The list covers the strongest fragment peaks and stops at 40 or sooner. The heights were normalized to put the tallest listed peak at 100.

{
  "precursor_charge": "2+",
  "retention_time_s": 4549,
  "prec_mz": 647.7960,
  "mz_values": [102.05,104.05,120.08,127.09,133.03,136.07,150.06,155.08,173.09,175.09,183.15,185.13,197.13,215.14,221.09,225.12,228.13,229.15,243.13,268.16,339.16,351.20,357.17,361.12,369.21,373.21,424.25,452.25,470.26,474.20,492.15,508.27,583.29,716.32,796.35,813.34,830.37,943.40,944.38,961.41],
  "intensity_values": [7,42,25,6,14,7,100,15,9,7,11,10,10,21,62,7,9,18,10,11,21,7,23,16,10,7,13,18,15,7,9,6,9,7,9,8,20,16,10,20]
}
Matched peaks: 150.06 (y1), 221.09 (y2), 243.13 (b2), 357.17 (b3), 470.26 (b4), 716.32 (b6), 830.37 (b7), 961.41 (b8), 225.12 (b2-H2O), 339.16 (b3-H2O), 452.25 (b4-H2O), 583.29 (b5-H2O), 813.34 (b7-NH3), 943.40 (b8-H2O), 944.38 (b8-NH3), 102.05 (a1), 215.14 (a2), 185.13 (int(IA)), 228.13 (int(IN)), 361.12 (int(MDN)), 474.20 (int(NIMD)), 492.15 (int(MDNM)), 104.05 (M immonium)
ID: EINIMDNMIAM [near certain]
Monoisotopic mass: 1293.5767 Da
Share of listed intensity explained: 72%
Bond coverage: 8 of 10
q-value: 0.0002
Precursor neutral mass: 1293.577 Da
Peptide ends: one end was not made by the enzyme

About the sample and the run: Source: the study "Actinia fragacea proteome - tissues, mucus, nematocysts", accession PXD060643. Sample source (organism): Actinia fragacea. Conditions of this sample: extract: SDT buffer protein extract, trypsin digest. Proteins were subjected to digestion with trypsin. The measurements were made on Q Exactive HF.